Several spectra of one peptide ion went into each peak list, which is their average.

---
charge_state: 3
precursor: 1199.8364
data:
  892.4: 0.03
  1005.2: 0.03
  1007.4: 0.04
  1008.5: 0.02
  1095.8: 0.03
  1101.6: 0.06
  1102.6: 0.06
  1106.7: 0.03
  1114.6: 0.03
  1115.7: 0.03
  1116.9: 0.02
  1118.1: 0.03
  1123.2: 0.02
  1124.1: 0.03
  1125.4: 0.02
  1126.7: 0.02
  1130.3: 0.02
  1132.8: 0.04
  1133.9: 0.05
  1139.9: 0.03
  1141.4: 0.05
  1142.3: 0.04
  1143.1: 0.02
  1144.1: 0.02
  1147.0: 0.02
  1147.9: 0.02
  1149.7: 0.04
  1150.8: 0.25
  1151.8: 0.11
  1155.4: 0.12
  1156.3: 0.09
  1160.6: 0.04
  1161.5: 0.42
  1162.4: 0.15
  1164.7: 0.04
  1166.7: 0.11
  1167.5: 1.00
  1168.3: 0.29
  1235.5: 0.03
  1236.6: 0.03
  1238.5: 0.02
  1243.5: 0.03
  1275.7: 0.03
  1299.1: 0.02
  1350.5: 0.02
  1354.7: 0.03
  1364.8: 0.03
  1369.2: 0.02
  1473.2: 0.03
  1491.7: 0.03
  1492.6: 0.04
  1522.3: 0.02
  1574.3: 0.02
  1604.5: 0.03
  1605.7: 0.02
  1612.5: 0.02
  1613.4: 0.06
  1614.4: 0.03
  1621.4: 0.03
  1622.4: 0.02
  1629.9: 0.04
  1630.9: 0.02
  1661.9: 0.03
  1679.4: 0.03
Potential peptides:
- LQNSLSENKFNTDLTES(+79.97)DMDEVDEDEKDEK (prob. 55%)
- LQNSLSENKFNTDLT(+79.97)ESDMDEVDEDEKDEK (prob. 35%)
- LQNSLSENKFNT(+79.97)DLTESDMDEVDEDEKDEK (prob. 5%)
Assigned peaks, taking the likeliest candidate:
y7 892.4
y8 1007.4
y10 1235.5
y11 1350.5
b10 1161.5
b11 1275.7
b13 1491.7
b24-H3PO4^2 1369.2
p-H3PO4^3 1167.5
y8 iso1 1008.5
b10 iso1 1162.4

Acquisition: Source organism: Plasmodium falciparum. Dissociation method: CID. Low-resolution MS/MS; allow 0.5 m/z on fragment masses.